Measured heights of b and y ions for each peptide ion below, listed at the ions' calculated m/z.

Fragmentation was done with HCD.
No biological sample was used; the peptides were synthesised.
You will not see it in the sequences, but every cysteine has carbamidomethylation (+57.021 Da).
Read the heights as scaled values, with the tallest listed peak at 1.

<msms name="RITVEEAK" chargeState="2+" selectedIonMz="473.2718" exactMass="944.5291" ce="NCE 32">
<mass>147.113 218.150 270.192 300.179 347.193 371.240 470.309 476.235 599.351 676.351 728.394 789.435 799.431</mass>
<intensity>0.500 0.520 0.020 0.030 0.050 0.050 0.170 0.040 0.480 0.030 1.000 0.040 0.320</intensity>
<label>"y1" "y2" "b2" "b5^2" "y3" "b3" "b4" "y4" "b5" "y6" "b6" "y7" "b7"</label>
</msms>

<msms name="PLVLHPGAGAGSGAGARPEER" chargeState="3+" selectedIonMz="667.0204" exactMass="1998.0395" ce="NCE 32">
<mass>175.119 211.144 304.162 310.213 423.297 530.257 560.355 607.797 671.827 720.353 788.882 845.424 848.450 894.959</mass>
<intensity>0.060 0.120 0.060 0.130 0.050 0.030 0.090 0.030 0.100 1.000 0.180 0.110 0.030 0.050</intensity>
<label>"y1" "b2" "y2" "b3" "b4" "y4" "b5" "y13^2" "y15^2" "y16^2" "y17^2" "y18^2" "b19^2" "y19^2"</label>
</msms>

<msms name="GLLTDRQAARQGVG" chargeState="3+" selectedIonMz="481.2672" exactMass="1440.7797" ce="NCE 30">
<mass>171.113 284.197 471.765 529.279 579.802 587.326 634.347 636.344 658.363 683.881 786.422</mass>
<intensity>0.090 0.020 0.070 0.090 0.580 0.030 0.050 1.000 0.010 0.020 0.010</intensity>
<label>"b2" "b3" "y9^2" "y10^2" "y11^2" "y6" "b12^2" "y12^2" "y7" "b13^2" "y8"</label>
</msms>